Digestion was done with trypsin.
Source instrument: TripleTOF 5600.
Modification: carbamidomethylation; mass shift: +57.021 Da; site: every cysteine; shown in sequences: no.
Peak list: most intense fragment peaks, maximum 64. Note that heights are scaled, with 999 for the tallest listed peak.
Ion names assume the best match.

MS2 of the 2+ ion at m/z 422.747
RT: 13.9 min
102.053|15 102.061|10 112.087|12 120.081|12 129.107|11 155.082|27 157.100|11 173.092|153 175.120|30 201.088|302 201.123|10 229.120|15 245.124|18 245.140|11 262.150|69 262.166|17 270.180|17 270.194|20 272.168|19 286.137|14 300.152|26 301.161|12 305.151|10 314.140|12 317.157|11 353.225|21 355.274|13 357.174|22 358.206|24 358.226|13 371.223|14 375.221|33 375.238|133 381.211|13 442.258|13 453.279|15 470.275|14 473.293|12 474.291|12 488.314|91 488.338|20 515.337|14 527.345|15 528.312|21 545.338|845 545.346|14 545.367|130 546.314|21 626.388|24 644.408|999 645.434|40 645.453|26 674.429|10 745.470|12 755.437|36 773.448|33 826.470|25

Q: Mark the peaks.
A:
* 175.12 = y(1)+
* 262.15 = y(2)+
* 375.24 = y(3)+
* 488.31 = y(4)+
* 545.34 = y(5)+
* 644.41 = y(6)+
* 773.45 = y(7)+
* 201.09 = b(2)+
* 300.15 = b(3)+
* 357.17 = b(4)+
* 245.12 = y(2)-NH3+
* 358.21 = y(3)-NH3+
* 528.31 = y(5)-NH3+
* 626.39 = y(6)-H2O+
* 755.44 = y(7)-H2O+
* 173.09 = a(2)+
* 201.12 = internal LS
* 270.18 = internal VGL
* 286.14 = internal EVG
* 102.05 = Imm-E
* 112.09 = Imm-R-NH3

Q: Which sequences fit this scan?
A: AEVGLLSR (prob. 99%)

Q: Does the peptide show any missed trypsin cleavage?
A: No missed sites.

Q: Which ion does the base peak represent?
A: The peak at m/z 644.408 is the ion y(6)+, which here means the last 6 residues (VGLLSR), charge 1+.

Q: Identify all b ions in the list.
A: b2, b3 and b4.